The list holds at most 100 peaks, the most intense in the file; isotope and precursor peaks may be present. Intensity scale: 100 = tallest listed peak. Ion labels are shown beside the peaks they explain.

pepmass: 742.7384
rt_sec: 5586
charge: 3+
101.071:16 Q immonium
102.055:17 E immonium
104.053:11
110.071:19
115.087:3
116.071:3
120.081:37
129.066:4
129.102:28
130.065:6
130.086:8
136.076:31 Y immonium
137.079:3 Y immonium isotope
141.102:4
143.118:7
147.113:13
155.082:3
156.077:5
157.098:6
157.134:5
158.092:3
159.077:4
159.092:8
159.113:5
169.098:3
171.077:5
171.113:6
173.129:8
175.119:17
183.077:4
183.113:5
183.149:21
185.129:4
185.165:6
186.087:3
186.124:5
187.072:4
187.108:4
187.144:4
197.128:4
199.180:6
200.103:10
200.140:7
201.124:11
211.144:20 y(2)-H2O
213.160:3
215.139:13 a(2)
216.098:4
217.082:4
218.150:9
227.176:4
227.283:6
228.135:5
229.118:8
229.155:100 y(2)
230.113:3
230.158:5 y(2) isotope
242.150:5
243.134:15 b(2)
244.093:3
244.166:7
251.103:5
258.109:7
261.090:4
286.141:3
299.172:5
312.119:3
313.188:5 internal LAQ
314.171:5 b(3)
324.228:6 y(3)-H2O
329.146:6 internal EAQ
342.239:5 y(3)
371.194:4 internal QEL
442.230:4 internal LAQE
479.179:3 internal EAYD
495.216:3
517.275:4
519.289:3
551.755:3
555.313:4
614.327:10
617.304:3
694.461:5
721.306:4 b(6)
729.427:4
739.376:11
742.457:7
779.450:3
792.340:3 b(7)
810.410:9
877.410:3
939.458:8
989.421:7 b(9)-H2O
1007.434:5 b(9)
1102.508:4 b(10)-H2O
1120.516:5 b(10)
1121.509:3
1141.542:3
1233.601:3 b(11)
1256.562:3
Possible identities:
* IEAYDEAQSILAQELPILPL	90%
Chemical formula: C102H164N22O33 | Theoretical neutral mass: 2225.1831 Da | Mass error: +4.6 ppm | Explained intensity: 37% | Bond coverage: 9 of 19 | Measured neutral mass: 2225.193 Da

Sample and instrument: Proteins were proteolysed with trypsin. Fragmentation mode: HCD.